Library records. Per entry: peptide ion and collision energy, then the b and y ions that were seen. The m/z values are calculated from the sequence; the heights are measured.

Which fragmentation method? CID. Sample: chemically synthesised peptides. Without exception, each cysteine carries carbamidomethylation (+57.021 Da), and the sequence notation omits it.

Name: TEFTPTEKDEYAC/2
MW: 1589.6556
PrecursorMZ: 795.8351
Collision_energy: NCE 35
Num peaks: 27
231.10 4 b2
250.09 9 y2
378.17 8 b3
413.15 6 y3
479.21 22 b4
542.19 1 y4
556.73 19 y9 2+
576.27 2 b5
589.76 2 b10 2+
607.26 9 y10 2+
657.22 6 y5
671.30 11 b11 2+
677.31 1 b6
680.79 27 y11 2+
706.81 16 b12 2+
785.31 4 y6
806.36 3 b7
914.36 4 y7
934.45 9 b8
1015.40 3 y8
1049.48 4 b9
1112.46 100 y9
1178.52 17 b10
1213.50 21 y10
1341.58 40 b11
1360.57 8 y11
1412.62 58 b12

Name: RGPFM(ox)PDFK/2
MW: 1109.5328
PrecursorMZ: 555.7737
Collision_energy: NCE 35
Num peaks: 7
294.18 68 y2
458.25 2 b4
506.26 6 y4
605.29 13 b5
817.37 100 b7
954.44 2 y8
964.43 10 b8

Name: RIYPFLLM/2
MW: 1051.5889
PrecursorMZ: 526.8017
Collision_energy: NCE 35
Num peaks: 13
150.06 4 y1
263.14 24 y2
265.66 2 b4 2+
339.19 2 b5 2+
376.23 1 y3
395.73 40 b6 2+
433.26 3 b3
452.28 100 b7 2+
530.31 2 b4
620.35 1 y5
677.38 4 b5
790.46 60 b6
903.55 60 b7

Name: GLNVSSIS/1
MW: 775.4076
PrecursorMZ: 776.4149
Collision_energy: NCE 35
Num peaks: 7
285.16 2 b3
384.22 5 b4
471.26 6 b5
492.27 2 y5
558.29 11 b6
606.31 2 y6
671.37 100 b7

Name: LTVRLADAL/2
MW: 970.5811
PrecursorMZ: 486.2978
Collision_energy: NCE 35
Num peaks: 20
203.14 13 y2
215.14 24 b2
314.21 18 b3
318.17 23 y3
327.72 11 b6 2+
329.70 2 y6 2+
379.23 4 y7 2+
385.23 21 b7 2+
389.20 7 y4
420.75 97 b8 2+
429.76 100 y8 2+
470.31 32 b4
502.29 8 y5
583.39 15 b5
654.43 70 b6
658.39 14 y6
757.46 38 y7
769.46 50 b7
840.49 87 b8
858.50 40 y8

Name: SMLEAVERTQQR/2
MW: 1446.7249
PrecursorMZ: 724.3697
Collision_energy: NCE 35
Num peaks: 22
219.08 13 b2
303.18 5 y2
332.16 11 b3
409.22 5 y6 2+
431.24 9 y3
461.21 4 b4
494.27 100 y8 2+
532.24 62 b5
558.79 8 y9 2+
615.33 15 y10 2+
631.31 9 b6
637.31 2 b11 2+
688.38 45 y5
760.35 12 b7
817.43 4 y6
916.50 18 y7
987.53 2 y8
1017.50 12 b9
1116.58 4 y9
1145.56 20 b10
1229.66 2 y10
1273.62 39 b11

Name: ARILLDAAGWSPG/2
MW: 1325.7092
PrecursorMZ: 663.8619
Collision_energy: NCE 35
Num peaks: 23
260.12 36 y3
341.23 1 b3
441.26 2 b9 2+
446.20 2 y4
454.31 4 b4
503.22 7 y5
534.30 7 b10 2+
567.40 15 b5
574.26 14 y6
577.82 37 b11 2+
626.35 10 b12 2+
628.34 6 y12 2+
645.30 19 y7
682.42 7 b6
753.46 10 b7
760.33 12 y8
824.50 23 b8
873.41 4 y9
881.52 8 b9
986.49 1 y10
1067.60 100 b10
1099.58 1 y11
1154.63 87 b11

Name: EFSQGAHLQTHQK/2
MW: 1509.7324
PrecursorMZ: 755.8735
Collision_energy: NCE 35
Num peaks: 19
275.17 7 y2
412.23 13 y3
435.71 13 b8 2+
510.27 13 y9 2+
513.28 40 y4
549.23 7 b5
574.30 13 y10 2+
617.82 73 y11 2+
618.79 20 b11 2+
641.34 33 y5
682.82 100 b12 2+
691.35 73 y12 2+
870.41 20 b8
891.48 53 y7
962.52 13 y8
998.47 27 b9
1019.54 20 y9
1099.52 13 b10
1236.58 20 b11

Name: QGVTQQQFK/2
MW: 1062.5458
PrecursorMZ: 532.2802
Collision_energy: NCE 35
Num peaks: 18
186.09 3 b2
285.16 35 b3
294.18 40 y2
339.68 3 y5 2+
386.20 9 b4
390.21 76 y6 2+
422.24 37 y3
439.74 23 y7 2+
468.25 4 y8 2+
514.26 54 b5
550.30 100 y4
642.32 5 b6
678.36 65 y5
770.38 6 b7
779.40 87 y6
878.47 9 y7
917.45 8 b8
935.49 6 y8

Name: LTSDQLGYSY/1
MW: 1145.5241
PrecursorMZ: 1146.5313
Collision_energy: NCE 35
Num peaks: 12
417.20 12 b4
432.18 3 y3
545.26 12 b5
602.28 15 y5
658.34 29 b6
715.36 18 b7
730.34 17 y6
845.37 5 y7
878.43 100 b8
932.40 9 y8
965.46 63 b9
1033.45 2 y9